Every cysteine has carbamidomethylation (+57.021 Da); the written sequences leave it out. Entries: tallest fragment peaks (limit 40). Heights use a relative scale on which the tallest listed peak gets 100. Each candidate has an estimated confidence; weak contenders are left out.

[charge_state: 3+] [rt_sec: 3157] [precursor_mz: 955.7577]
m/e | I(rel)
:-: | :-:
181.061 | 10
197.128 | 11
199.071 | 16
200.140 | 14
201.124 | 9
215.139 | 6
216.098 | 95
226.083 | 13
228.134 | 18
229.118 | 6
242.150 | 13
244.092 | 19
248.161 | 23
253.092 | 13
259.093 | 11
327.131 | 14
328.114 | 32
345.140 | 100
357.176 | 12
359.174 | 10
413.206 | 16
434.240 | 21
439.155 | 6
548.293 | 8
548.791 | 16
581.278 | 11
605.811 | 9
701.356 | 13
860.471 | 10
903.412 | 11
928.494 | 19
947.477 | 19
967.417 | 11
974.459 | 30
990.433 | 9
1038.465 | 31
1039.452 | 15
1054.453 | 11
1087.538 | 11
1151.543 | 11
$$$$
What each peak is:
* 248.161 = y2
* 434.240 = y3
* 581.278 = y4
* 967.417 = y7
* 1038.465 = y8
* 1151.543 = y9
* 216.098 = b2
* 345.140 = b3
* 974.459 = y8-64
* 1087.538 = y9-64
* 199.071 = b2-17
* 327.131 = b3-18
* 328.114 = b3-17
* 226.083 = int. NE-18
* 242.150 = int. IQ
* 244.092 = int. NE
* 253.092 = int. HD
* 259.093 = int. EE
* 357.176 = int. NEI
* 439.155 = int. HDGE
Match: TNEIQNVAMHDGEM[+15.9949]QIAEEQM[+15.9949]WTK 0.55; alternatively TNEIQNVAM[+15.9949]HDGEMQIAEEQM[+15.9949]WTK 0.35
The doubt is over which residue is modified.
Observed mass: 2864.251 Da

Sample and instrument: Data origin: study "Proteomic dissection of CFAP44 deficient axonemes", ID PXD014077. In terms of species, the sample is from Leishmania mexicana MHOM/GT/2001/U1103. Recorded for this sample: strain: MHOM/GT/2001/U1103 Cas9 T7; material: flagellar skeletons (axonemes) of promastigotes; genotype: parental (Cas9 T7); extract: detergent- and salt-insoluble flagellar skeleton fraction. Cleaved with trypsin. Instrument = Q Exactive; fragmentation = HCD.